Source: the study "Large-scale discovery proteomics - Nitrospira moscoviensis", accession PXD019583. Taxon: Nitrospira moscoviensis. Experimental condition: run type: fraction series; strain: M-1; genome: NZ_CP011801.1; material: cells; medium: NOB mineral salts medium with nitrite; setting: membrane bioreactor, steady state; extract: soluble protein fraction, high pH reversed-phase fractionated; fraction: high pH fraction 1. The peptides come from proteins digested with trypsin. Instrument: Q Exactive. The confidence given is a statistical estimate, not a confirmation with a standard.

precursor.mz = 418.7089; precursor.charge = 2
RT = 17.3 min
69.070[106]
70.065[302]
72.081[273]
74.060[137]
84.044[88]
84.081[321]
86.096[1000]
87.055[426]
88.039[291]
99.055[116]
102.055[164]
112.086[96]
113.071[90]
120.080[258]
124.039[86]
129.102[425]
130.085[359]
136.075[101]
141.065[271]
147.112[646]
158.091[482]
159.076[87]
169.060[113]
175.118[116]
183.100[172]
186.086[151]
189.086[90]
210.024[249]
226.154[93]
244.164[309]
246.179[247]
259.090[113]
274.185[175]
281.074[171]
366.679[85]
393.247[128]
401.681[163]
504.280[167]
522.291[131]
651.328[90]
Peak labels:
72.081 → imm. V
84.044 → imm. E-H2O
84.081 → imm. K-NH3
87.055 → a1+
102.055 → imm. E
120.080 → imm. F
129.102 → y1-H2O+
130.085 → y1-NH3+
147.112 → y1+
158.091 → a2+
169.060 → b2-NH3+
186.086 → b2+
246.179 → y2+
393.247 → y3+
504.280 → y4-H2O+
522.291 → y4+
651.328 → y5+
Putative peptide: NAEEFVK, 99%
Elemental formula: C37H57N9O13 | Monoisotopic mass: 835.4076 Da | Bonds covered: 5 of 6 | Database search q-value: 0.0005 | From protein: Prokaryotic ubiquitin-like protein Pup (pup, A0A0K2GHB5) | Location: 51-57 | Protein's organism: Nitrospira moscoviensis